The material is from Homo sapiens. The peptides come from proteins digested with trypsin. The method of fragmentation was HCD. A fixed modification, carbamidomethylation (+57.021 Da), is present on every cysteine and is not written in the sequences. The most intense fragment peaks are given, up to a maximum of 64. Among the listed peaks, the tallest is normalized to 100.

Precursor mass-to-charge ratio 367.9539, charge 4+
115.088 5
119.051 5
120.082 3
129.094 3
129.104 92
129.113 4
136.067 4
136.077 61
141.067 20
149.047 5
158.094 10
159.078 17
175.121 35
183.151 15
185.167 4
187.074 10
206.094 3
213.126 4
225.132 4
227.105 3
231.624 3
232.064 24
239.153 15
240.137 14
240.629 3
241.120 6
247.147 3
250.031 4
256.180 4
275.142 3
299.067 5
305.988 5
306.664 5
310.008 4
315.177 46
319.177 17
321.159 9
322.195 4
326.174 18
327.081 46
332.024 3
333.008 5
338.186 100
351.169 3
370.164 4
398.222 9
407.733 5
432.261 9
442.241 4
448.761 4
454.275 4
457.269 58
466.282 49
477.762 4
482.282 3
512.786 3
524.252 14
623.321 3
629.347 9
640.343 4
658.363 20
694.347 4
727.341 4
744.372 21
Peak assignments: 175.121 -> y1; 338.186 -> y2; 466.282 -> y3; 629.347 -> y4; 315.177 -> y4(2+); 744.372 -> y5; 477.762 -> y7(2+); 158.094 -> y1-NH3; 321.159 -> y2-NH3; 225.132 -> y3-NH3(2+); 306.664 -> y4-NH3(2+); 727.341 -> y5-NH3; 240.137 -> b2-H2O; 241.120 -> b2-NH3; 370.164 -> b3-NH3; 326.174 -> int. PLD; 129.113 -> Imm-R; 136.077 -> Imm-Y
Matches: {"KEEKPLDYKYR": "very high, 99%"}
Modified residues: none | Molecular formula: C67H105N17O20 | Precursor mass error: +9.7 ppm | Source protein: F-box only protein 9 (FBXO9, Q9UK97) | Species: Homo sapiens | Observed mass: 1467.786 Da | Stretches of unproven order: K1-K4, P5-L6